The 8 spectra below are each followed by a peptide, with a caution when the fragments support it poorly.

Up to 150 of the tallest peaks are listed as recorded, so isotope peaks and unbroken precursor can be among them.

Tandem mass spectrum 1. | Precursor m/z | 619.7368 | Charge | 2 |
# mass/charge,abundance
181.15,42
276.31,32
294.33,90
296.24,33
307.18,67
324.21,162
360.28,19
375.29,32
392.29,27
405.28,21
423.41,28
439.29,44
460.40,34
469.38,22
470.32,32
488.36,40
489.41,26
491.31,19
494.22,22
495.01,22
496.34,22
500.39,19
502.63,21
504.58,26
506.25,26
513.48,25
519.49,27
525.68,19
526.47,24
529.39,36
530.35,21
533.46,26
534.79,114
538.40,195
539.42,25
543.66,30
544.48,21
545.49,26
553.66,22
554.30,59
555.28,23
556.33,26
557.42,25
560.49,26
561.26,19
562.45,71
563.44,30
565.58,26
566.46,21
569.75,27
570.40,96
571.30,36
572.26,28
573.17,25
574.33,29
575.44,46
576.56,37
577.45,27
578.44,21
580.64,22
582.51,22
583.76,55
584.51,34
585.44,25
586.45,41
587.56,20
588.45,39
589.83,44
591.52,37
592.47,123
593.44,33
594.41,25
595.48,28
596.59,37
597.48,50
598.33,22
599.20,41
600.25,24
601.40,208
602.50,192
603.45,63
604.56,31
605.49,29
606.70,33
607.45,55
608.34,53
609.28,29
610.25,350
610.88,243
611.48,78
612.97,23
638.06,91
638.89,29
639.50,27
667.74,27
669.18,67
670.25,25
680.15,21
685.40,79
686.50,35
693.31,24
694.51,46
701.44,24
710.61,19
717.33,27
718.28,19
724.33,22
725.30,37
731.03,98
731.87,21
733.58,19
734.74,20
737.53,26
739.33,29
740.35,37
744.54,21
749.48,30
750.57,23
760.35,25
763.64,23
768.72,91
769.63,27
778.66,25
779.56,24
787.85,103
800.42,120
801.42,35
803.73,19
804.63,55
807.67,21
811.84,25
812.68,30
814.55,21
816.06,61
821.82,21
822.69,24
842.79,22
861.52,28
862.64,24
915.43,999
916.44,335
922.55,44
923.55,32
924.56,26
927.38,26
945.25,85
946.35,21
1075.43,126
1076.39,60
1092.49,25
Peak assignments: 915.43: y7, 610.25: precursor-18^2+, 916.44: y7 iso1, 538.40: y8^2+, 324.21: b2, 1075.43: y8, 800.42: y6, 570.40: y4, 294.33: y2, 945.25: b7, 685.40: y5, 669.18: b5, 1076.39: y8 iso1, 554.30: b4, 439.29: b3, 571.30: y4 iso1, 801.42: y6 iso1, 686.50: y5 iso1, 927.38: b7-18, 670.25: b5 iso1, 1092.49: b8, 555.28: b4 iso1, 405.28: y3-18, 946.35: b7 iso1
Putative peptide: YC(+57.02)DN(+0.98)DFEFK [99%]
Formula: C55H71N11O20S

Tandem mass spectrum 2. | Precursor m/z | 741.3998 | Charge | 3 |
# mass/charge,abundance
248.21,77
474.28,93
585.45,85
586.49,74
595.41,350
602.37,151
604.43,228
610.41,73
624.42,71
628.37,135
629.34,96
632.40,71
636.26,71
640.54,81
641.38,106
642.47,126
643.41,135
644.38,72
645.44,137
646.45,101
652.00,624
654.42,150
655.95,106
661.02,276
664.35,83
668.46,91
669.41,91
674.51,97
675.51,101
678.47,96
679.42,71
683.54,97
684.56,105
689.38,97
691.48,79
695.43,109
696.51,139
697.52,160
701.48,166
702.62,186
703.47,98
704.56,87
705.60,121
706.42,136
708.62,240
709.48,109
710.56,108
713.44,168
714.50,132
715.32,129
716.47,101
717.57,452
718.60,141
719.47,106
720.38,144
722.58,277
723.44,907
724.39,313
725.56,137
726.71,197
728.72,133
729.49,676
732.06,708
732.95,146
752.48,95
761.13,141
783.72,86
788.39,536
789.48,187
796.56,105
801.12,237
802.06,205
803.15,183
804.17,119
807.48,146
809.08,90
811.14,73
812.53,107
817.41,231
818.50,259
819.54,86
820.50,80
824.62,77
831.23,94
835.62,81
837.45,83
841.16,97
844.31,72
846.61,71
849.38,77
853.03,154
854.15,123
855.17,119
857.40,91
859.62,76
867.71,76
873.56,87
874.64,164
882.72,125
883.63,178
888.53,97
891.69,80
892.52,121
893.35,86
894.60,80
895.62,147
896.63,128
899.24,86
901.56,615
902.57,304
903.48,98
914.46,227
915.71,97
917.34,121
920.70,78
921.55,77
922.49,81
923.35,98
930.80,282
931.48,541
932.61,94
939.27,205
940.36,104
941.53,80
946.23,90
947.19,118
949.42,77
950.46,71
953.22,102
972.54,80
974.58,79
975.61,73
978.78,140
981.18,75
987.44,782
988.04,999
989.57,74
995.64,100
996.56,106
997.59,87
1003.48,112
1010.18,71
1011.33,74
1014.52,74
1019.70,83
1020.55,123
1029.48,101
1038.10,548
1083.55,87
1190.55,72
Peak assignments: 987.44: b19^2+, 652.00: b13-18^2+, 901.56: y8, 1038.10: b20^2+, 788.39: y7, 717.57: b14^2+, 595.41: b12-18^2+, 902.57: y8 iso1, 661.02: b13^2+, 604.43: b12^2+, 789.48: y7 iso1, 701.48: y6, 874.64: b17^2+, 602.37: y5, 474.28: y4, 248.21: y2, 949.42: b9, 1014.52: y9, 811.14: y15^2+
Putative peptide: MPLATSNSFGNSLLSVQLLTK picked at isotope +1 [90%]
Formula: C98H165N25O31S

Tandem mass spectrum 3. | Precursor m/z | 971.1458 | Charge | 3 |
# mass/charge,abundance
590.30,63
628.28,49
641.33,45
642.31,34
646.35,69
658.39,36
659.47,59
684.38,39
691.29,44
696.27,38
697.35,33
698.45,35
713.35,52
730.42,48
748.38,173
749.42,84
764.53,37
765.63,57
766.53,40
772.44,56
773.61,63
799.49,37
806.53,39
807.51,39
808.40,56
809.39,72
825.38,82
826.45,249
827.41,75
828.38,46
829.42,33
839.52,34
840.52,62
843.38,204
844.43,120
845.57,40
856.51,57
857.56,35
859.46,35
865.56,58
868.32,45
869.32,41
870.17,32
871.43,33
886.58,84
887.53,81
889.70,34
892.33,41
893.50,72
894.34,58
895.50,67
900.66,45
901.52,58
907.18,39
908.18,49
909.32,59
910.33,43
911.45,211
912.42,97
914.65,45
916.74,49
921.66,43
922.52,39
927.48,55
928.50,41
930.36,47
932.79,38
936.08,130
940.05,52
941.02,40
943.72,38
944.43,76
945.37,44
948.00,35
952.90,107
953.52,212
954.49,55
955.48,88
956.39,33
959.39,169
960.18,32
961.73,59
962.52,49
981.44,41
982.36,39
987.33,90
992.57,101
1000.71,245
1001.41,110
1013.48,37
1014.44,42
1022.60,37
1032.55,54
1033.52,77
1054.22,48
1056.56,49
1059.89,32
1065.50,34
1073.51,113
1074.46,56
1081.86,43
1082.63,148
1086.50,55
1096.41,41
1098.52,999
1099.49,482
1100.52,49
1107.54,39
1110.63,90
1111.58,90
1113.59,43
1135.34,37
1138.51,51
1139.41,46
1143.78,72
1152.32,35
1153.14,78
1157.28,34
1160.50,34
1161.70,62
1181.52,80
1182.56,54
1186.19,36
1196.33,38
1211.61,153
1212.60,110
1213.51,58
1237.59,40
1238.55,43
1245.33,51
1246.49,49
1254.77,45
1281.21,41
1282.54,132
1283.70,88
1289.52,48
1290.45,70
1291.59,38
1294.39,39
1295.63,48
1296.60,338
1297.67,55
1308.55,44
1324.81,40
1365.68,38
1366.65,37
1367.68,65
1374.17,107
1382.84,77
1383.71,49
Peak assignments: 953.52: a8, 911.45: y9, 748.38: y8, 1082.63: b18^2+, 1073.51: b18-18^2+, 1001.41: b17^2+, 1374.17: b25-18^2+, 912.42: y9 iso1, 1110.63: b9, 749.42: y8 iso1, 1238.55: b11, 981.44: b8
Putative peptide: DIQNHLFIEAGQYN(+0.98)ENLYGTSVASVK [30%] / DIQNHLFIEAGQ(+0.98)YNENLYGTSVASVK [25%] / DIQNHLFIEAGQYNENLYGTSVASVK picked at isotope +1 [15%] / DIQN(+0.98)HLFIEAGQYNENLYGTSVASVK [10%] / anything else [20%]

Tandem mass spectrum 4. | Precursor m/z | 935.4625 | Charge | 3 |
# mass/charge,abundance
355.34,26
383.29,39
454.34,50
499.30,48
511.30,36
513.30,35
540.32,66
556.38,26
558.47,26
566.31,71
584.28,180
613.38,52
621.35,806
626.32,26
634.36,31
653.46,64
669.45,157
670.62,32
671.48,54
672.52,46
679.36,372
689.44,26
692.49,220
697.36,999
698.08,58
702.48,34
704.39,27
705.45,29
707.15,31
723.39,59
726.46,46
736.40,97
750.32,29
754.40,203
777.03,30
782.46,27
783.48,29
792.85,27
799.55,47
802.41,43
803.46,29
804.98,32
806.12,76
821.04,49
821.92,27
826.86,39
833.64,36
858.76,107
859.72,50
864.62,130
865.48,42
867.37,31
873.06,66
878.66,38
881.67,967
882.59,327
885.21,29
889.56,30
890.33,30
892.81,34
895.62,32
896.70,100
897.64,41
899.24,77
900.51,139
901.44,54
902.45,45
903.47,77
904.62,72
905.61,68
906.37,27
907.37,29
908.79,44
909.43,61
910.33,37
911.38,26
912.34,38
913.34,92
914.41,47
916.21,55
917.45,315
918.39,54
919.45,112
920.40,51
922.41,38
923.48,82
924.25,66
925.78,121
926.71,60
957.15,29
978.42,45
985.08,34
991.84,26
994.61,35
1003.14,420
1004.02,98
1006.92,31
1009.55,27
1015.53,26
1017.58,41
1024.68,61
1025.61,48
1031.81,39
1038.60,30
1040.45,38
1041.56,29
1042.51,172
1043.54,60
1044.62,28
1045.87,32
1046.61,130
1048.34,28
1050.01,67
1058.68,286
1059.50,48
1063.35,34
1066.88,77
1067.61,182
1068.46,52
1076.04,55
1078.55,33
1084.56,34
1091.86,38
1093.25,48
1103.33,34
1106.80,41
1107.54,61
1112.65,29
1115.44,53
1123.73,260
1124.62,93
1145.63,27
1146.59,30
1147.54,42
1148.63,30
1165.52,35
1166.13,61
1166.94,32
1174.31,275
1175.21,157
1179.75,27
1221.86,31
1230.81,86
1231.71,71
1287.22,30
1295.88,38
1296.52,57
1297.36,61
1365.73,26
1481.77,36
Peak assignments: 881.67: y15^2+, 1003.14: y17^2+, 1058.68: y18-18^2+, 1174.31: y20^2+, 1067.61: y18^2+, 1042.51: b9, 669.45: y17^3+, 1046.61: b19-18^2+, 913.34: b8, 1043.54: b9 iso1, 671.48: b6, 799.55: b7, 914.41: b8 iso1, 558.47: b5
Putative peptide: VLMLTLQNEPPN(+0.98)LDTNAEDKEQYK [50%] / VLMLTLQNEPPNLDTNAEDKEQYK picked at isotope +1 [15%] / VLMLTLQN(+0.98)EPPNLDTNAEDKEQYK [5%] / VLMLTLQNEPPNLDTNAEDKEQ(+0.98)YK [5%] / anything else [25%]

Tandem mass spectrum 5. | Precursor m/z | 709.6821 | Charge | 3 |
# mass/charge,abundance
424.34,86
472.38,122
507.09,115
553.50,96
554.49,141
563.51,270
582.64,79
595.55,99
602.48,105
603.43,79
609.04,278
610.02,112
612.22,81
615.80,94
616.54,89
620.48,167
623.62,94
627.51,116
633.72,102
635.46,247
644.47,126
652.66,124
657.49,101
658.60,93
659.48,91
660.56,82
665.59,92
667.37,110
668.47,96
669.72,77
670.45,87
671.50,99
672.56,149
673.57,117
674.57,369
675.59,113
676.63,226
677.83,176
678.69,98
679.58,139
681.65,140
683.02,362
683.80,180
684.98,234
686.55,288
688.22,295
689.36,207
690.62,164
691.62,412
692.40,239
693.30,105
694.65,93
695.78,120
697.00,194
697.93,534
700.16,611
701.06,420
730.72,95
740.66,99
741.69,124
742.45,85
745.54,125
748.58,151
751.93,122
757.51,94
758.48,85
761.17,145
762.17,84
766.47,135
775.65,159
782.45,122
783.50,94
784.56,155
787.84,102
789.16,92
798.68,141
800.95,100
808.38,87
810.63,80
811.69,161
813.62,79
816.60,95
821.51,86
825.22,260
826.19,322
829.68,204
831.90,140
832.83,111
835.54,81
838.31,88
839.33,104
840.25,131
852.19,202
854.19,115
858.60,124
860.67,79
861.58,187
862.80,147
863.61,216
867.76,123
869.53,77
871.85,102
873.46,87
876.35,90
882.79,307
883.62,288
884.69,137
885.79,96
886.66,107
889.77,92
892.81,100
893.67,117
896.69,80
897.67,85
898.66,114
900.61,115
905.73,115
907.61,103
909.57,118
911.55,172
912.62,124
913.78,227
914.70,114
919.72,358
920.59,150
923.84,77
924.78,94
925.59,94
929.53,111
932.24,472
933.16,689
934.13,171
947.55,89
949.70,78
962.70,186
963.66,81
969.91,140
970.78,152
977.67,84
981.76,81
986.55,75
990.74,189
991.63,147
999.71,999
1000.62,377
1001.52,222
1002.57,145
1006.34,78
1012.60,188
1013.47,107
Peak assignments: 999.71: y16^2+, 919.72: y15^2+, 911.55: y7, 912.62: y7 iso1, 782.45: y6, 667.37: y5, 757.51: b6, 424.34: y3, 869.53: b7-17
Putative peptide: KC(+57.02)IELIEDLTEDKDNYK picked at isotope +1 [99%]
Formula: C91H148N22O34S

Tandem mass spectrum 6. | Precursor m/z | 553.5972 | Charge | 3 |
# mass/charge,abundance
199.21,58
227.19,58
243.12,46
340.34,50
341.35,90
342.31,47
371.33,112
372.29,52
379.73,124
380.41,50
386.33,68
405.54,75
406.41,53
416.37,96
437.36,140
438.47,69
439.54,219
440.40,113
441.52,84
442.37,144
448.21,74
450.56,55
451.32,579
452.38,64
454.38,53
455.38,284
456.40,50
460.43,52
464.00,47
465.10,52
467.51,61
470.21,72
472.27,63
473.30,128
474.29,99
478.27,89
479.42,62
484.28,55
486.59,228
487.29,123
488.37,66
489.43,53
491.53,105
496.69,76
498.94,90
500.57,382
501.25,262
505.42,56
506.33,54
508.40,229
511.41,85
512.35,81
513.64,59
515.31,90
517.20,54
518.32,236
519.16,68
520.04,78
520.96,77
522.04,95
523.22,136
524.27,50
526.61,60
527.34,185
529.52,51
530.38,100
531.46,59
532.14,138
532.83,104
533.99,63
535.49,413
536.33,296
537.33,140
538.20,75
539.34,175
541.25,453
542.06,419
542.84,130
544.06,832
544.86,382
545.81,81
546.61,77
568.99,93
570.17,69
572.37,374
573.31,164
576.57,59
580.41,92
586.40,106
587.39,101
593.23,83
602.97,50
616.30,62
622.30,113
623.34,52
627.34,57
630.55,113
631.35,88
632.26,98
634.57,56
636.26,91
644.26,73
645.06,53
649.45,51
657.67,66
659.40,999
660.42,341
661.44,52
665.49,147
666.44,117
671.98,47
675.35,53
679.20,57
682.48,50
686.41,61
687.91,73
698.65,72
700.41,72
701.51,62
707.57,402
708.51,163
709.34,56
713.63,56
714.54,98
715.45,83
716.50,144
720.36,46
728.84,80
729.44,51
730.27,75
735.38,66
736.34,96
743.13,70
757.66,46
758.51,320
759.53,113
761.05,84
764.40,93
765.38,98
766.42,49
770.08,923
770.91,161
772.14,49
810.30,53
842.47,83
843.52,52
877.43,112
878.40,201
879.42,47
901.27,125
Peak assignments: 659.40: y7, 544.06: b10^2+, 451.32: b8^2+, 535.49: b10-18^2+, 500.57: b9^2+, 572.37: y6, 660.42: y7 iso1, 758.51: y8, 508.40: y10^2+, 573.31: y6 iso1, 901.27: b8, 379.73: y8^2+, 622.30: b12^2+, 759.53: y8 iso1, 714.54: y14^2+, 416.37: y4, 580.41: y12^2+, 515.31: y5, 644.26: b6
Putative peptide: C(+71.04)GMHSGPC(+57.02)VSGVVGLK [85%] / anything else [15%]
Formula: C68H115N21O21S3

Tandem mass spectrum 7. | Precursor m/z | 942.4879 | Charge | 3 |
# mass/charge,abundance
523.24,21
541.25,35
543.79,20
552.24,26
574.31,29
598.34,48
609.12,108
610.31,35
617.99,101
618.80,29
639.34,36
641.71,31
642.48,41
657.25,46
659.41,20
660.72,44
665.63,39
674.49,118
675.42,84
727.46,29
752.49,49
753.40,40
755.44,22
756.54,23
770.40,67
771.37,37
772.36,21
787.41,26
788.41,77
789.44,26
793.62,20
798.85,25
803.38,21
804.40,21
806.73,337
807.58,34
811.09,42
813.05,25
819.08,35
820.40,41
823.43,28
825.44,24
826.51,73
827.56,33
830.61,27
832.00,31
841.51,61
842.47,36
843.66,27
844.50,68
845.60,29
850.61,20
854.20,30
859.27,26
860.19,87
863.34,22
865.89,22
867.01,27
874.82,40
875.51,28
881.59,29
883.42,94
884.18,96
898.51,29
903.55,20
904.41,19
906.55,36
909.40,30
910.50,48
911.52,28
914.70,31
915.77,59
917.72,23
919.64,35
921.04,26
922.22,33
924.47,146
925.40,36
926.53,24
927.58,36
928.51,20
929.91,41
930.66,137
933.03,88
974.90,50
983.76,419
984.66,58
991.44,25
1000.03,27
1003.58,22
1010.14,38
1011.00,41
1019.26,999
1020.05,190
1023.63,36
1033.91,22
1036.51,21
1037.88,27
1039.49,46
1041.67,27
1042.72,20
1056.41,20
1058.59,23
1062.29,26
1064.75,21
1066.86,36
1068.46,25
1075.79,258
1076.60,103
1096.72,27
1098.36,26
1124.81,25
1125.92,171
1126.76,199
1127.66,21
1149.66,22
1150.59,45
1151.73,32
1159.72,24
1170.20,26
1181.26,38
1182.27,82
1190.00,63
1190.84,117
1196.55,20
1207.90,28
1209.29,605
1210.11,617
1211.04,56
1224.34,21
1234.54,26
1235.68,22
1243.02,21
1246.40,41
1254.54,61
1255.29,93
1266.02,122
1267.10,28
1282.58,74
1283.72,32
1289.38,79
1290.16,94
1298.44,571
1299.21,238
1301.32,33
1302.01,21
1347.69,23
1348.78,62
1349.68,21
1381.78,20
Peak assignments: 1019.26: y19^2+, 1298.44: y24^2+, 983.76: y18^2+, 806.73: b15-18^2+, 1075.79: y20^2+, 1125.92: y21^2+, 883.42: y16^2+, 1290.16: b24^2+, 788.41: b7, 1282.58: y12, 826.51: y7, 827.56: y7 iso1, 1283.72: y12 iso1, 574.31: b5, 727.46: y6, 789.44: b7 iso1, 1381.78: y13
Putative peptide: TQSEQTIASLQQQVSAANIVESQHVK picked at isotope +1 [99%]
Formula: C118H198N36O44

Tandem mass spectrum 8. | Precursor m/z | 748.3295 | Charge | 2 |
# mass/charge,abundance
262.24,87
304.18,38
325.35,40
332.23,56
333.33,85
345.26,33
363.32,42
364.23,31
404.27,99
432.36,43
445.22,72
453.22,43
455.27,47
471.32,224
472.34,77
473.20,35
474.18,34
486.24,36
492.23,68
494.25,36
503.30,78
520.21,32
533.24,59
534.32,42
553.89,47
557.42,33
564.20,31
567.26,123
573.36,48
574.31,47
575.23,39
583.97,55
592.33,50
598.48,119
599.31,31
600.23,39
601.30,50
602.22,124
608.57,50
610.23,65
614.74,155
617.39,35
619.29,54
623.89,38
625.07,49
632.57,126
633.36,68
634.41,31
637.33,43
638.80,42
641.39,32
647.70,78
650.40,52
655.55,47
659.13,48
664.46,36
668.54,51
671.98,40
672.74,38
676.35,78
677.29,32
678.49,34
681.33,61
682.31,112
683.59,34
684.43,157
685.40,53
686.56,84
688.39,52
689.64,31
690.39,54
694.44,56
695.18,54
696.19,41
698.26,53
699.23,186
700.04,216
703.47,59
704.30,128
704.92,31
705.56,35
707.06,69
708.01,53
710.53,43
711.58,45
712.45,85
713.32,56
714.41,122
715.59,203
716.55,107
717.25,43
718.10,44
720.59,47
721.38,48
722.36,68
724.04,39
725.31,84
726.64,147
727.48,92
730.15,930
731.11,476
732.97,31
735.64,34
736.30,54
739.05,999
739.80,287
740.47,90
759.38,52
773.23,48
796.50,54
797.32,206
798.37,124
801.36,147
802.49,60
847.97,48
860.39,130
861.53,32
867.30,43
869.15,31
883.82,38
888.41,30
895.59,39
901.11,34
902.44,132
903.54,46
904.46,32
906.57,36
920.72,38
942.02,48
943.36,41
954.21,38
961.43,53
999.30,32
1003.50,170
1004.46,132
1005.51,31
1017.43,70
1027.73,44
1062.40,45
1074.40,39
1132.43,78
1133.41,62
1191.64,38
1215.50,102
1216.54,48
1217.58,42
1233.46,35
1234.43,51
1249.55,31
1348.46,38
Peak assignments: 739.05: precursor-18^2+, 739.80: precursor-17^2+, 1003.50: y9, 801.36: y7, 1004.46: y9 iso1, 902.44: y8, 567.26: y5, 714.41: y6, 1215.50: b11-18, 404.27: y4, 262.24: y2, 333.33: y3, 676.35: b6-18, 492.23: b4, 802.49: y7 iso1, 903.54: y8 iso1, 1074.40: b9-17, 1233.46: b11
Putative peptide: M(+15.99)NTETTSFYAASR picked at isotope +1 [99%]
Formula: C62H95N17O24S

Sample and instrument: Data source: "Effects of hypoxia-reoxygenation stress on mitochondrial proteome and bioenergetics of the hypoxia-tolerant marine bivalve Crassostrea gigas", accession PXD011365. The sample is from Magallana gigas. Cleavage enzyme: trypsin. The fragment scans are low resolution (about ±0.5 m/z).